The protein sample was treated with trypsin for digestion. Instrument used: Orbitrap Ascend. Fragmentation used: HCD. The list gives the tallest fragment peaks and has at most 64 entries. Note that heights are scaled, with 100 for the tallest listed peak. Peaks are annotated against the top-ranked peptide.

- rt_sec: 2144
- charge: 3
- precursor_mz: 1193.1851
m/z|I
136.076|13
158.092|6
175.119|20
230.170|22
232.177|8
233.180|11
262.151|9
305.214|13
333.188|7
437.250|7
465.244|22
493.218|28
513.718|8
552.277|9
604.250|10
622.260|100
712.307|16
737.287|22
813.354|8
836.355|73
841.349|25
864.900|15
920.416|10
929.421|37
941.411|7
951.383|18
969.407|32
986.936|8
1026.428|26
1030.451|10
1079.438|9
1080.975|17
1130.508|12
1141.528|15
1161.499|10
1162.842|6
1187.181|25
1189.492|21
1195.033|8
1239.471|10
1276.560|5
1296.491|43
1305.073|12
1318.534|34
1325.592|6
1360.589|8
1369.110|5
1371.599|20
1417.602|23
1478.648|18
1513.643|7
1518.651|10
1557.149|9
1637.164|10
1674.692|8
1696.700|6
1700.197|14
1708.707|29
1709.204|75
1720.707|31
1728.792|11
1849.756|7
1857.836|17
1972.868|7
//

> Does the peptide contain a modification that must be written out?
Yes, it is modified: a TMTpro tag on the N-terminus, carbamidomethylation on C1, carbamidomethylation on C3, a TMTpro tag on K14, carbamidomethylation on C16 and carbamidomethylation on C22.

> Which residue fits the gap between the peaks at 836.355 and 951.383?
Here the gap is 115.028, a match for aspartate (D) with its residue mass of 115.027.

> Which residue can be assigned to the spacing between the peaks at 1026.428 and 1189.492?
Difference 163.064, in line with tyrosine (Y) (residue mass 163.063).

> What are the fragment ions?
y1 175.119, y2 262.151, y3 333.188, y4 493.218, y5 622.260, y6 737.287, y7 836.355, y8 951.383, y9 1079.438, y10 1239.471, y11 1296.491, y12 1728.792, y12^2 864.900, y13 1857.836, y13^2 929.421, y14 1972.868, y14^2 986.936, y15^2 1030.451, y16^2 1080.975, y17^2 1130.508, y18^2 1195.033, y19^2 1276.560, y20^2 1305.073, y21^2 1369.110, y23^2 1513.643, y24^2 1557.149, b1 465.244, b2 552.277, b3 712.307, b4 841.349, b5 969.407, b6 1026.428, b7 1189.492, b8 1318.534, b9 1417.602, b10 1518.651, b12 1720.707, b13 1849.756, b14^2 1141.528, b18^2 1371.599, b20^2 1478.648, y1-NH3 158.092, y5-H2O 604.250, y13-H2O^2 920.416, y21-NH3^2 1360.589, a1 437.250, a4 813.354, a5 941.411, a7 1161.499, precursor-H2O^3 1187.181, immonium Y 136.076, tag ion 305.214

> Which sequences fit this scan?
- [+304.2071]-C[+57.0215]SC[+57.0215]EQGYEVTSDEK[+304.2071]GC[+57.0215]QDVDEC[+57.0215]ASR: high

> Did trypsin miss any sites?
Total missed: 1 (after K14).

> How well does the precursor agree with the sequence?
The expected m/z is 1193.1859, making the error -0.7 ppm.

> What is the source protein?
Latent-transforming growth factor beta-binding protein 2 (LTBP2, Q14767), residues 1034 to 1058.

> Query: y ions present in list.
y1, y2, y3, y4, y5, y6, y7, y8, y9, y10, y11, y12, y13, y14, y15, y16, y17, y18, y19, y20, y21, y23 and y24.